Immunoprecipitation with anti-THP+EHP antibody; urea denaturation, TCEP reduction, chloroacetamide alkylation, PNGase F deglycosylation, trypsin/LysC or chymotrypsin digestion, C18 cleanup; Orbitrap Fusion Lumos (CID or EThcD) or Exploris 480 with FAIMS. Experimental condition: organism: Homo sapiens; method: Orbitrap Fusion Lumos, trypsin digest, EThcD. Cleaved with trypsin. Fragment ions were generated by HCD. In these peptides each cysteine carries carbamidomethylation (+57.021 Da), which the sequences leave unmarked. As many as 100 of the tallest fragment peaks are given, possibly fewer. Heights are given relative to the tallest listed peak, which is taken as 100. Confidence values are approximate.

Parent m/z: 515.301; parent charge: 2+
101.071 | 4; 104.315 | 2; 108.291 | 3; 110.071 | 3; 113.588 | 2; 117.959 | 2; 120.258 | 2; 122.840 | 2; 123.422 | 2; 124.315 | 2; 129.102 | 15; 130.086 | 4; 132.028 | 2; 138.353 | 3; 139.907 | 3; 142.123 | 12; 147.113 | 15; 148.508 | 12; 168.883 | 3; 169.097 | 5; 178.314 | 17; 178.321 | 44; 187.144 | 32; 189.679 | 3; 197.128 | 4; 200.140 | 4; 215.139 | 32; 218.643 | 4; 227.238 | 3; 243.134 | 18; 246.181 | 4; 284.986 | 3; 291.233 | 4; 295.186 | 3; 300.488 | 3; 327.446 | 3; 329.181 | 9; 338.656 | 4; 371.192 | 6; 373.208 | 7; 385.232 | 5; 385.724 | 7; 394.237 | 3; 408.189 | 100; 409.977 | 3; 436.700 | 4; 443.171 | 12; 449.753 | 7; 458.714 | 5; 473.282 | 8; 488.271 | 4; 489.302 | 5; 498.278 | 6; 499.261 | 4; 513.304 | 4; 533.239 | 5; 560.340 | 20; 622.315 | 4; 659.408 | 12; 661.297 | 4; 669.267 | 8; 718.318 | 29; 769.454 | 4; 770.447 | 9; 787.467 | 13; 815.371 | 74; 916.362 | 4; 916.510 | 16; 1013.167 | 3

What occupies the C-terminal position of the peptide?
K (lysine).

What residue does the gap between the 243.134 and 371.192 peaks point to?
Subtraction gives 128.058, which matches the residue mass of glutamine (Q) (128.059).

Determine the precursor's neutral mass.
1028.587 Da, i.e. (m/z − 1.00728) × 2.

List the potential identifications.
- IEQVADKVK 99%

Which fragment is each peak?
immonium Q = 101.071, y1-H2O = 129.102, y1-NH3 = 130.086, y1 = 147.113, a2 = 215.139, b2 = 243.134, y2 = 246.181, b3 = 371.192, y7-H2O++ = 385.232, y7-NH3++ = 385.724, y7++ = 394.237, y8-H2O++ = 449.753, y4 = 489.302, y5 = 560.340, y6 = 659.408, y7-H2O = 769.454, y7-NH3 = 770.447, y7 = 787.467, y8 = 916.510

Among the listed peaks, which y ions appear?
y1, y2, y4, y5, y6, y7 and y8.

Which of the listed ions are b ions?
b2 and b3.

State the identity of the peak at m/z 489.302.
It is y4 at m/z 489.302: the last 4 residues (DKVK), charge 1+.